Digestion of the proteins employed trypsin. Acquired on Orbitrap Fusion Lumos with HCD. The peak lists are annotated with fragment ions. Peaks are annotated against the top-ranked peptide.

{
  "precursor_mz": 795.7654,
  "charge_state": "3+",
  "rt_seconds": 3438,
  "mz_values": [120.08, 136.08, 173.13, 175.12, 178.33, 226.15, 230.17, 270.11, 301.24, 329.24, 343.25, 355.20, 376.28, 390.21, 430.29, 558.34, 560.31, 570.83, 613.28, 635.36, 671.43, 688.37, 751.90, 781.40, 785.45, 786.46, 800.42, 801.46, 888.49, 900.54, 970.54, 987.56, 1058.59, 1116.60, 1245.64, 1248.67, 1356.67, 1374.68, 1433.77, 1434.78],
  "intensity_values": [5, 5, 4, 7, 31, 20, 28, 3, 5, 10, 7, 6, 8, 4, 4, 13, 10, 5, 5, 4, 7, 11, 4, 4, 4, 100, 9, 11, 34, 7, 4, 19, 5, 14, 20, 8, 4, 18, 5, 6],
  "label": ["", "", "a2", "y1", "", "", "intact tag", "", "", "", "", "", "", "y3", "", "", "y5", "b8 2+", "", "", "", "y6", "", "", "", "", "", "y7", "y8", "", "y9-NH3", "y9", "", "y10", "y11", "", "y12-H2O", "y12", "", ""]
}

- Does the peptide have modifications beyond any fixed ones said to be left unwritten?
  Yes; a TMT 6/10/11-plex tag on K7.

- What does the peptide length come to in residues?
  Its length is 19 residues.

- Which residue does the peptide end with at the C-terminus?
  R = arginine.

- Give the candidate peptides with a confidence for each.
  VTQLDPK(+229.16)EEEVSLQGINTR
Certainty: high, 99%

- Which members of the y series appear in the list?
  y1, y3, y5, y6, y7, y8, y9, y10, y11 and y12.